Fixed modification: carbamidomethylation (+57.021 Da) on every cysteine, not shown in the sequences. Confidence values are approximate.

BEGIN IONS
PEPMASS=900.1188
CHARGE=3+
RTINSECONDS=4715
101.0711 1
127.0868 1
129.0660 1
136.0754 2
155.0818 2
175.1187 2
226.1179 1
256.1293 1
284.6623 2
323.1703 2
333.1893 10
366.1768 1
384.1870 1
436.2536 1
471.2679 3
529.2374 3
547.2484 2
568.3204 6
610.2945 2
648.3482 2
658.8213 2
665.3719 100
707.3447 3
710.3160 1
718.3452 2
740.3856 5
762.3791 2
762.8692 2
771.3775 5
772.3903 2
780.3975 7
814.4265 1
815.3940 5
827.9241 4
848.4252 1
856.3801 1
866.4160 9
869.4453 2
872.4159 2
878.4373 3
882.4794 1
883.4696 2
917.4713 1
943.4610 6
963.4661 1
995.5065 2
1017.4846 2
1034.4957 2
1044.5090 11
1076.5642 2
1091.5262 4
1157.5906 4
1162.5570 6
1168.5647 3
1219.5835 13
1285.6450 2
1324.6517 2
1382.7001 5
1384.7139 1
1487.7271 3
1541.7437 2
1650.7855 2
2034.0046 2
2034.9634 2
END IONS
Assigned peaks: 175.1187 [y(1)] | 471.2679 [y(4)] | 568.3204 [y(5)] | 284.6623 [y(5)++] | 665.3719 [y(6)] | 333.1893 [y(6)++] | 780.3975 [y(7)] | 943.4610 [y(8)] | 1044.5090 [y(9)] | 1157.5906 [y(10)] | 1285.6450 [y(11)] | 1382.7001 [y(12)] | 740.3856 [y(13)++] | 1076.5642 [y(20)++] | 129.0660 [b(2)] | 384.1870 [b(5)] | 547.2484 [b(6)] | 710.3160 [b(7)] | 866.4160 [b(8)] | 963.4661 [b(9)] | 1091.5262 [b(11)] | 1162.5570 [b(12)] | 1219.5835 [b(13)] | 610.2945 [b(13)++] | 658.8213 [b(14)++] | 707.3447 [b(15)++] | 1541.7437 [b(16)] | 771.3775 [b(16)++] | 827.9241 [b(17)++] | 878.4373 [b(18)++] | 1017.4846 [b(20)++] | 648.3482 [y(6)-NH3] | 762.3791 [y(7)-H2O] | 366.1768 [b(5)-H2O] | 529.2374 [b(6)-H2O] | 762.8692 [b(16)-NH3++] | 869.4453 [b(18)-H2O++] | 101.0711 [a(2)] | 127.0868 [GP-CO internal] | 155.0818 [GP internal] | 226.1179 [PQ internal] | 256.1293 [GPT internal] | 323.1703 [PPQ internal] | 436.2536 [PPQL internal] | 136.0754 [Imm-Y]
ID: GAGPTYYRPGAAGPPQLTYDPPPAQR (0.99)
Modified residues: none | Elemental formula: C122H180N34O36 | Calculated mass: 2697.3299 Da | Mass error: +1.7 ppm | Intensity explained: 87% | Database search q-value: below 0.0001 | Residues the ladder does not order: G1-A2, G3-T5, G10-A11, P23-Q25

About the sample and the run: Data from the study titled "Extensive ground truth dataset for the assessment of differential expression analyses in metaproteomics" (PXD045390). Digested with trypsin. Data were collected with HCD fragmentation on Orbitrap Exploris 480.